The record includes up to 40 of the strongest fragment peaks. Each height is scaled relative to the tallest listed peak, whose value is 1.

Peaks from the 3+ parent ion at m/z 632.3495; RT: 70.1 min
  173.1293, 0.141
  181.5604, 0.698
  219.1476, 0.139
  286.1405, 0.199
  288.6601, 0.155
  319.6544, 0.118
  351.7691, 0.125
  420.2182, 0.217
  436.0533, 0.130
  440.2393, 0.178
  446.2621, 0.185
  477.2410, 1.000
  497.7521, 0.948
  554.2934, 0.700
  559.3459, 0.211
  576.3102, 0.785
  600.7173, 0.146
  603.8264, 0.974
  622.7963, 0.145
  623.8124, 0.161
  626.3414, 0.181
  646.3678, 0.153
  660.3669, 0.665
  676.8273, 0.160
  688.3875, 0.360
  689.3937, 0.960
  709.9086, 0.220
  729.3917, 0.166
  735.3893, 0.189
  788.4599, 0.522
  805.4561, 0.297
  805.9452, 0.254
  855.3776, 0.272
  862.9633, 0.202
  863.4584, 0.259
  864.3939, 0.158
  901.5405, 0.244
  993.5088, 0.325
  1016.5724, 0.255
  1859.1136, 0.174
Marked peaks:
m/z 286.1405: b2
m/z 288.6601: y6²⁺
m/z 420.2182: y4
m/z 440.2393: b7²⁺
m/z 477.2410: y5
m/z 497.7521: b8²⁺
m/z 554.2934: b9²⁺
m/z 576.3102: y6
m/z 603.8264: b10²⁺
m/z 626.3414: precursor-H2O³⁺
m/z 660.3669: b11²⁺
m/z 689.3937: y7
m/z 709.9086: b12²⁺
m/z 788.4599: y8
m/z 805.4561: y15²⁺
m/z 862.9633: y16²⁺
m/z 863.4584: y16²⁺ 13C
m/z 901.5405: y9
m/z 1016.5724: y10
Proposed sequence: [+57.0215]-LDKSQIHDIVLVGGSTR
Reliability: favoured
Also possible: LD[+57.0215]KSQIHDIVLVGGSTR [outside chance]
Source protein: Heat shock cognate 71 kDa protein (Hspa8, P63017); Protein positions: 326-342; Protein's organism: Mus musculus; Neutral mass: 1894.027 Da

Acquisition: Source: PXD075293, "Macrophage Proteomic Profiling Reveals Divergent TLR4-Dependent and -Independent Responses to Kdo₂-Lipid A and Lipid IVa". The sample was obtained from Mus musculus. Recorded for this sample: strain: immortalized bone-marrow-derived macrophages (iBMDM); material: cells; genotype: AOAH knockout; treatment: Pam3CSK4 priming then transfected Kdo2-lipid A (double stimulation); time: 6 h priming then 24 h transfection. Digestion was done with trypsin. Acquisition details: instrument LTQ Orbitrap Elite, fragmentation HCD.